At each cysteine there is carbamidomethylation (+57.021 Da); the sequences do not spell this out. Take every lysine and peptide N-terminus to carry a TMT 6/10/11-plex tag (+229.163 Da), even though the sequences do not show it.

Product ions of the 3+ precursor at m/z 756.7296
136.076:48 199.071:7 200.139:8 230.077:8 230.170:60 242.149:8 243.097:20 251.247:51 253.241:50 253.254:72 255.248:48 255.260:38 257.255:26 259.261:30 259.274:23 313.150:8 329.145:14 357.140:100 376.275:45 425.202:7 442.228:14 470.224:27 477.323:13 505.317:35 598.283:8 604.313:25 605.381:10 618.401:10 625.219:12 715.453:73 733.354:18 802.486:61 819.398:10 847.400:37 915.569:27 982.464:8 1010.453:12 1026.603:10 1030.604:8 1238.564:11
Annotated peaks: y1 (376.275); y2 (477.323); y3 (605.381); y7 (1030.604); b4 (604.313); b5 (733.354); b6 (847.400); b7 (1010.453); b9 (1238.564); a6 (819.398); a7 (982.464); internal-PTN (313.150); immonium Y (136.076); tag ion (230.170)
First choice: TASDENYLDPTNLQTK (0.99)
Chemical formula: C92[13C]8H160N22[15N]2O35
Calculated monoisotopic mass: 2267.1687 Da
Matched intensity: 28%
Cleavages seen: 8 of 15
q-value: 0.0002
Protein match: Spectrin alpha (MGAL_10B045158, A0A8B6D810)
Measured neutral mass: 2267.167 Da

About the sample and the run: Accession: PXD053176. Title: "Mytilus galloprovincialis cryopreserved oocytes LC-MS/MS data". Sampled organism(s): Mytilus galloprovincialis. The sample: material: oocytes; multiplexed conditions: seawater control, DMSO 1.5 M, ethylene glycol 1.5 M, each cryoprotectant with flash freezing or monitored slow freezing; fraction: 3. The digesting enzyme was trypsin. What were the spectra measured on? LTQ Orbitrap Elite.